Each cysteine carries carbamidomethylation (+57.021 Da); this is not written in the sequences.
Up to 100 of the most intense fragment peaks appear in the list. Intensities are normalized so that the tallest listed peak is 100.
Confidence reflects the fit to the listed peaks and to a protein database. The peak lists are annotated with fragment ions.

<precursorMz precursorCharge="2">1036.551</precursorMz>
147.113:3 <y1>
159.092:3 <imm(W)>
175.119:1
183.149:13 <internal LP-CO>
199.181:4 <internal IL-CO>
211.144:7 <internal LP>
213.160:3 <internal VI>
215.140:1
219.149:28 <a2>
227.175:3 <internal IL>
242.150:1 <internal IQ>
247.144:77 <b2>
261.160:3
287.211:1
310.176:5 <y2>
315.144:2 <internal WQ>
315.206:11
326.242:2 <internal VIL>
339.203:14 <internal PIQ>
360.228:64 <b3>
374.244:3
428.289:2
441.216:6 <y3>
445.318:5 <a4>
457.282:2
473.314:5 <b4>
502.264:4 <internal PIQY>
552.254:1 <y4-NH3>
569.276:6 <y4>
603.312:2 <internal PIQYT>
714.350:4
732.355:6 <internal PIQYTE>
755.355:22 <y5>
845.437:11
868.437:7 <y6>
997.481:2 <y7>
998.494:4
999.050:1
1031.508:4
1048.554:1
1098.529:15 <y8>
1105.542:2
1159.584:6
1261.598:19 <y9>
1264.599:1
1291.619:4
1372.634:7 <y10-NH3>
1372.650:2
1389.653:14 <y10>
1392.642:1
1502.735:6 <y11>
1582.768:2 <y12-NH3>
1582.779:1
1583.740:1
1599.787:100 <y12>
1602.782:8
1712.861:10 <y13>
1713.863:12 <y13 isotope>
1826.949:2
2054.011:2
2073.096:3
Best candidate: FVILPIQYTEIWQMYK 0.99
Molecular formula: C102H150N20O24S; Bonds covered: 14 of 15; Protein: Uncharacterized protein (NEMVEDRAFT_v1g242355, A7S2C0); Position in protein: 75-90; Taxon: Nematostella vectensis

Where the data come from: Biological source: Nematostella vectensis. Digestion enzyme: trypsin. Tandem mass spectra were obtained on Q Exactive. Fragments with a clear isotope pattern were recalculated as singly charged ions.